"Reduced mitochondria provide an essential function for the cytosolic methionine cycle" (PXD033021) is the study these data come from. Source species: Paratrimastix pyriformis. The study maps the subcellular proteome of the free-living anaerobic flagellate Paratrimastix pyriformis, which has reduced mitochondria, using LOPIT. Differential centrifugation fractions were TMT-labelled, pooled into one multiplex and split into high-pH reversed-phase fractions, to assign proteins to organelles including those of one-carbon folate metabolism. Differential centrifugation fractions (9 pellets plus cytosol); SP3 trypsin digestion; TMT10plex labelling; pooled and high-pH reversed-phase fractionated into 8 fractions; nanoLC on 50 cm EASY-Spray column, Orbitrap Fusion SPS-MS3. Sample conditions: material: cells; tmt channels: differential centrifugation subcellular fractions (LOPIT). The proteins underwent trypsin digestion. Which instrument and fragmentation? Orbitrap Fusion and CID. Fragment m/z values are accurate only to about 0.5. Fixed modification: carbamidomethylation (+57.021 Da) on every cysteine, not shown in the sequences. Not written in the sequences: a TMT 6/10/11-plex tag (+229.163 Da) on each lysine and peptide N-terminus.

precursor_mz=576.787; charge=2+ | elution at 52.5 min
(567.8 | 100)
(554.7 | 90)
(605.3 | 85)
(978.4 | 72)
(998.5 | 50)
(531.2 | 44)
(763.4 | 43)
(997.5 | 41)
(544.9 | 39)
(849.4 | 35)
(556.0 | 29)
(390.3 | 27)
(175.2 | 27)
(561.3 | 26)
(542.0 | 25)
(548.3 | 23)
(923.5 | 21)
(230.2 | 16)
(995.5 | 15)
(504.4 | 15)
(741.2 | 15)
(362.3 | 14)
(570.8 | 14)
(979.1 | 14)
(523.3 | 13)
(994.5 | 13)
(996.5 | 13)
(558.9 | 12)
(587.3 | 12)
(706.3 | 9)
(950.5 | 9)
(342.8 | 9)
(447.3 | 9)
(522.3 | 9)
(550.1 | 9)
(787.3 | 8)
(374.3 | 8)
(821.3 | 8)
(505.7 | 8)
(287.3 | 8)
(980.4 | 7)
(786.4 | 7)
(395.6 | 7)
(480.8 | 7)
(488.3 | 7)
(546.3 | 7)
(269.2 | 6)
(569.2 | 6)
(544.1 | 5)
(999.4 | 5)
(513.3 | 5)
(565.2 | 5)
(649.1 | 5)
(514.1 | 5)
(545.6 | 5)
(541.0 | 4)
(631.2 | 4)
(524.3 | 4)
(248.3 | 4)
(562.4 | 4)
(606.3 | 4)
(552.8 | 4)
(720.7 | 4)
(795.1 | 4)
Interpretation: CGGTPFER
Confidence: high
Mods: only the fixed ones | Elemental formula: C46[13C]4H78N13[15N]O15S | Monoisotopic mass: 1151.5596 Da | From protein: Sde2 N-terminal ubiquitin domain-containing protein (PAPYR_97, A0ABQ8UZV0) | Organism: Paratrimastix pyriformis | Measured neutral mass: 1151.559 Da
Assigned peaks:
ion	m/z
prec-18^2	567.8
b(4)	605.3
b(7)	978.4
y(7)	763.4
b(6)	849.4
b(1)	390.3
y(1)	175.2
y(4)	548.3
b(3)	504.4
a(1)	362.3
b(4)-18	587.3
y(6)	706.3
a(7)	950.5
b(2)	447.3
y(2)-17	287.3
b(4) 13C	606.3